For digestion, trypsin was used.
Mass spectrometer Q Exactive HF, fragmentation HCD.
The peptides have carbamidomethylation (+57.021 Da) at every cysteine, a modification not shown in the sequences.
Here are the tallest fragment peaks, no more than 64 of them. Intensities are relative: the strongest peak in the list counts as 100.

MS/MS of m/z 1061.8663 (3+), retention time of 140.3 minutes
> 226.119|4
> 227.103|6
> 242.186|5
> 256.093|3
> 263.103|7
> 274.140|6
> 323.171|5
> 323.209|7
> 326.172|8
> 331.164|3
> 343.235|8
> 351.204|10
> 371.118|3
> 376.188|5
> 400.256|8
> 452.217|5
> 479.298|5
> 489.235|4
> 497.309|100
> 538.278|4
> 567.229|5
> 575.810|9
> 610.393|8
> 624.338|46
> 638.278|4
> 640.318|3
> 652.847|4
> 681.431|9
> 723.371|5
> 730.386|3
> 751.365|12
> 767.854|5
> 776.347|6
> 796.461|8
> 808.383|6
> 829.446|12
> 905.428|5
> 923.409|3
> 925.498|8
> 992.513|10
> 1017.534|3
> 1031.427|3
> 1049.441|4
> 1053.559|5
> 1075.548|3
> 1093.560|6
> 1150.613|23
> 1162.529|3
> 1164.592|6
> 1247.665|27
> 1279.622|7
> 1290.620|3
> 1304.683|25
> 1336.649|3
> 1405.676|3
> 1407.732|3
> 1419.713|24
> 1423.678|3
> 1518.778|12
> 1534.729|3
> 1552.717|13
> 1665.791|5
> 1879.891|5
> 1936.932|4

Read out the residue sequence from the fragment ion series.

The precursor at m/z 1061.8663 with charge 3+ has a neutral mass of 3182.577 Da.

y ions read from the C-terminal end; the starting point is water plus a proton (19.018):
y ion 343.235: +324.217 = a gap that this step does not resolve
y ion 400.256: +57.021 = G
y ion 497.309: +97.053 = P
y ion 610.393: +113.084 = L/I
y ion 681.431: +71.038 = A
y ion 796.461: +115.030 = D
y ion 925.498: +129.037 = E
y ion 1053.559: +128.061 = Q
y ion 1150.613: +97.054 = P
y ion 1247.665: +97.052 = P
y ion 1304.683: +57.018 = G
y ion 1419.713: +115.030 = D
y ion 1518.778: +99.065 = V
Gap from the last y ion to MH+: 1664.81 = a gap that this step does not resolve

b series (read from the N-terminus; start 1.007, a proton):
b2 263.103: +262.096 = a gap that fits D + F, or M + M (order open)
b3 376.188: +113.085 = L/I
b ion 829.446: +453.258 = a gap that this step does not resolve
b ion 992.513: +163.067 = Y
b ion 1093.560: +101.047 = T
b ion 1164.592: +71.032 = A
b ion 1279.622: +115.030 = D
b ion 1336.649: +57.027 = G
b ion 1423.678: +87.029 = S
b ion 1552.717: +129.039 = E
b ion 1665.791: +113.074 = L/I
b ion 1879.891: +214.100 = a gap that fits D + V (order open)
b ion 1936.932: +57.041 = G

Putting the steps together: [262.096]L[453.258]YTADGSELVDGPPQEDALPG[324.217]. This is not a full sequence. Each L may be isoleucine.

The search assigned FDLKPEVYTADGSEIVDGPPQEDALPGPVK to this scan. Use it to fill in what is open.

The gap of 262.096 is FD, calculated 262.095.
The gap of 453.258 is KPEV, calculated 453.259.
The gap of 324.217 is PVK, calculated 324.216.
Whole peptide: calculated 3182.566 Da, measured 3182.577.

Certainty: 0.99
Matched peaks:
y3 343.235
y4 400.256
y5 497.309
y6 610.393
y7 681.431
y8 796.461
y9 925.498
y10 1053.559
y11 1150.613
y11 2+ 575.810
y12 1247.665
y12 2+ 624.338
y13 1304.683
y13 2+ 652.847
y14 1419.713
y15 1518.778
b2 263.103
b3 376.188
b7 829.446
b8 992.513
b9 1093.560
b10 1164.592
b11 1279.622
b11 2+ 640.318
b12 1336.649
b13 1423.678
b14 1552.717
b15 1665.791
b17 1879.891
b18 1936.932
b9-H2O 1075.548
b9-H2O 2+ 538.278
b13-H2O 1405.676
b14-H2O 2+ 767.854
int(PQ) 226.119
int(PE) 227.103
int(LK) 242.186
int(PPQ) 323.171
int(PEV) 326.172
int(PGPV) 351.204
int(PPQE) 452.217
int(PEVY) 489.235
int(PPQEDA) 638.278